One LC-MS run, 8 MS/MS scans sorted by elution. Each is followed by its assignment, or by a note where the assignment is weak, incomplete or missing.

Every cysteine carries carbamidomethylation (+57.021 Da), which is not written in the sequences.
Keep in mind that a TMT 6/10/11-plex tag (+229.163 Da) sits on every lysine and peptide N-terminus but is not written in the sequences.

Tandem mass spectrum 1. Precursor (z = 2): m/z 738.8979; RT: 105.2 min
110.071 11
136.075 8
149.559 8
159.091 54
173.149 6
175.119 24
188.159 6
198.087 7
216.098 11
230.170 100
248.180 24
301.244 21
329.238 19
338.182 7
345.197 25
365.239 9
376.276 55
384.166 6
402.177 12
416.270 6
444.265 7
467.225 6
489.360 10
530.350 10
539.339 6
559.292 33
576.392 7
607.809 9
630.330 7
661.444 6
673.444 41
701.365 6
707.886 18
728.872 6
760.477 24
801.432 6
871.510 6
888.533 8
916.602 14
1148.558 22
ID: VPGLIEGN(+0.98)EYR - possible
Explained peaks:
  136.075 imm(Y)
  175.119 y1
  230.170 tag ion
  301.244 a1
  329.238 b1
  338.182 y2
  467.225 y3
  1148.558 y10

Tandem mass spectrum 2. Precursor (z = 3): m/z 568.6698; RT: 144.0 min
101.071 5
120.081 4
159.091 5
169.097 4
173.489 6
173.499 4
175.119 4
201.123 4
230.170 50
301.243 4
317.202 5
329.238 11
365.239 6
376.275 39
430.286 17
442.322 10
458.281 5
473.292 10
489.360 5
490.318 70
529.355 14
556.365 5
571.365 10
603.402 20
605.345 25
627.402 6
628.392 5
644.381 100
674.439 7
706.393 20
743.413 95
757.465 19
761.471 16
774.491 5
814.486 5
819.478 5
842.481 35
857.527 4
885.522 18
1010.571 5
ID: SLVDLQLTN(+0.98)NK - confident
Modified residues: deamidation on N9 | Explained intensity: 58% | Bond coverage: 10 of 10
Explained peaks:
  101.071 imm(Q)
  230.170 tag ion
  317.202 b1
  376.275 y1
  430.286 b2
  473.292 y2-NH3
  490.318 y2
  529.355 b3
  605.345 y3
  644.381 b4
  706.393 y4
  757.465 b5
  819.478 y5
  857.527 a6
  885.522 b6

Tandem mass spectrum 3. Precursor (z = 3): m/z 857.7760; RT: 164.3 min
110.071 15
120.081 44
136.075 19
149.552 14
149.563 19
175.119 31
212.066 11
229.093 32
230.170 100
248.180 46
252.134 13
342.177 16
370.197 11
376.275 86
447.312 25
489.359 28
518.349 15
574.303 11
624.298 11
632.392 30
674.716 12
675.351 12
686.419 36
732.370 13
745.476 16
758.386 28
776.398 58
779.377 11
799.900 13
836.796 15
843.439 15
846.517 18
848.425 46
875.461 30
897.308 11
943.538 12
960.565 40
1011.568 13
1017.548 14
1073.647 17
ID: SEGATTVPPGPGASDLQAAMQSLR as its M+1 isotope - probable
Modified residues: only the fixed ones | Explained intensity: 35% | Bond coverage: 7 of 23 | Protein: Xin actin binding repeat containing 1 (XIRP1, A0A8D1GT57)
Explained peaks:
  175.119 y1
  230.170 tag ion
  252.134 int. PPG
  574.303 b4
  675.351 b5
  758.386 b6-H2O
  776.398 b6
  799.900 y16 2+
  848.425 y17 2+
  875.461 b7
  1017.548 y9

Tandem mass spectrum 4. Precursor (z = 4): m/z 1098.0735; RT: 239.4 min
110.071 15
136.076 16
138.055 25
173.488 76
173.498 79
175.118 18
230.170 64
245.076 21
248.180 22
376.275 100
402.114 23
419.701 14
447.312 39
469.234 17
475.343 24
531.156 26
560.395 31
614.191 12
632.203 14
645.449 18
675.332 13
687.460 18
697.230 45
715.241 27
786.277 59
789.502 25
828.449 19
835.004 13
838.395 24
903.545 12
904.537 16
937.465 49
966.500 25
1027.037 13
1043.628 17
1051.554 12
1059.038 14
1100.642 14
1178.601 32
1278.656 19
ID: ECGVYVIGGSIPEEDAGKLYNTCAVFGPDGTLLAK as its M+1 isotope - probable; else ECGVYVIGGSIPEEDAGKLYN(+0.98)TCAVFGPDGTLLAK - unlikely
The extra dalton could be deamidation or an isotope peak.
Modified residues: only the fixed ones | Explained intensity: 33% | Bond coverage: 8 of 34
Explained peaks for the first candidate:
  136.076 imm(Y)
  230.170 tag ion
  376.275 y1
  447.312 y2
  560.395 y3
  675.332 b4
  838.395 b5
  937.465 b6
  1043.628 y8
  1100.642 y9

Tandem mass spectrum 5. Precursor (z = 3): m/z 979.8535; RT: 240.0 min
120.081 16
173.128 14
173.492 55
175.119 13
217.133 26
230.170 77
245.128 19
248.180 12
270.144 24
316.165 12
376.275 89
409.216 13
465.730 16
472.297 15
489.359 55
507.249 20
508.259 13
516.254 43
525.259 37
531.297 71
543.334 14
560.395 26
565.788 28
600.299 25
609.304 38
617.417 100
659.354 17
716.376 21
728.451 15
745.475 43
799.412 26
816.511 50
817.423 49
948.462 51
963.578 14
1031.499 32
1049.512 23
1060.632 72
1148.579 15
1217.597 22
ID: VSN(+0.98)GAGTMTVSLVADENPFAQGALK as its M+1 isotope - probable
Modified residues: deamidation on N3 | Explained intensity: 71% | Bond coverage: 15 of 24
Explained peaks:
  120.081 imm(F)
  217.133 int. PF-CO
  230.170 tag ion
  245.128 int. PF
  316.165 int. PFA
  376.275 y1
  489.359 y2
  531.297 b3
  560.395 y3
  617.417 y4
  659.354 b5
  716.376 b6
  728.451 y5-NH3
  745.475 y5
  799.412 b7-H2O
  816.511 y6
  817.423 b7
  948.462 b8
  963.578 y7
  1031.499 b9-H2O
  1049.512 b9
  1060.632 y8
  1148.579 b10
  1217.597 b11-H2O

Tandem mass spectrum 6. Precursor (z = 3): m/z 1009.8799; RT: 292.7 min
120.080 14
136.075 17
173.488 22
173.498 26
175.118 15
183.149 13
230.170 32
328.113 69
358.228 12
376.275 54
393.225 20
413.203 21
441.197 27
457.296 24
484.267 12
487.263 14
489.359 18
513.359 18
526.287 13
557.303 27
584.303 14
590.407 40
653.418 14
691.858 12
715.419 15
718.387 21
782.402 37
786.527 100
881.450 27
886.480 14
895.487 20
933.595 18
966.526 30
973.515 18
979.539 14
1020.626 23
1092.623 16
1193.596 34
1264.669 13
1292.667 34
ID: QVPVGPDGLPLLDGGPPLGPFTDGPLDR as its M+2 isotope - probable
Modified residues: only the fixed ones | Explained intensity: 17% | Bond coverage: 7 of 27
Explained peaks:
  120.080 imm(F)
  175.118 y1
  230.170 tag ion
  358.228 b1
  457.296 b2
  557.303 y5
  653.418 b4
  979.539 b8
  1092.623 b9

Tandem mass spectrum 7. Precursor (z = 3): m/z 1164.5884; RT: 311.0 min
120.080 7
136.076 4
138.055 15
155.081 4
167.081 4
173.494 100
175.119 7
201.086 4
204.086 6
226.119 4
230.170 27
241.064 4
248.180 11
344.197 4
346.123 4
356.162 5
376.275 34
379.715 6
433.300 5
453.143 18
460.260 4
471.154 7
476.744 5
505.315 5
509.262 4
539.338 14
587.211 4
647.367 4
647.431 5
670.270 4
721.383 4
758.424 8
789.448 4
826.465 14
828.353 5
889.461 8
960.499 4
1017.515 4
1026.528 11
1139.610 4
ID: TEVQAMAGASATLSCEVAQAQTEVTWYK as its M+3 isotope - probable
Modified residues: only the fixed ones | Explained intensity: 31% | Bond coverage: 8 of 27
Explained peaks:
  136.076 imm(Y)
  230.170 tag ion
  376.275 y1
  460.260 b2
  539.338 y2
  758.424 b5
  826.465 y4
  889.461 b6
  960.499 b7
  1017.515 b8

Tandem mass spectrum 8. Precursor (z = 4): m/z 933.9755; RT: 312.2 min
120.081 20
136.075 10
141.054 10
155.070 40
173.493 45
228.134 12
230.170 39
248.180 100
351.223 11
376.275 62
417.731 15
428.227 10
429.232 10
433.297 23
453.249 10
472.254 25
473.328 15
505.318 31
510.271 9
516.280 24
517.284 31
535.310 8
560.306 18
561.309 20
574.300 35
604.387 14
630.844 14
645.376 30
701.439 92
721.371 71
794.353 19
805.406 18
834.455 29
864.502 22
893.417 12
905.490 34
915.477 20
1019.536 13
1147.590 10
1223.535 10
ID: AYAADIANQLATDAVQVFGGN(+0.98)GFNTEYPVEK - likely; else AYAADIANQLATDAVQVFGGNGFN(+0.98)TEYPVEK - unlikely
Explained peaks for the first candidate:
  120.081 imm(F)
  136.075 imm(Y)
  228.134 int. VQ
  230.170 tag ion
  351.223 y4 2+
  376.275 y1
  505.318 y2
  535.310 b3
  604.387 y3
  701.439 y4
  721.371 b5
  834.455 b6
  864.502 y5
  905.490 b7
  1019.536 b8
  1147.590 b9

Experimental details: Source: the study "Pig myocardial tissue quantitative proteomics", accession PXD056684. The biological material was derived from Sus scrofa domesticus. Experimental condition: strain: Large White; material: myocardial tissue. The digestion used trypsin. Note that the data were acquired on Orbitrap Fusion with HCD fragmentation.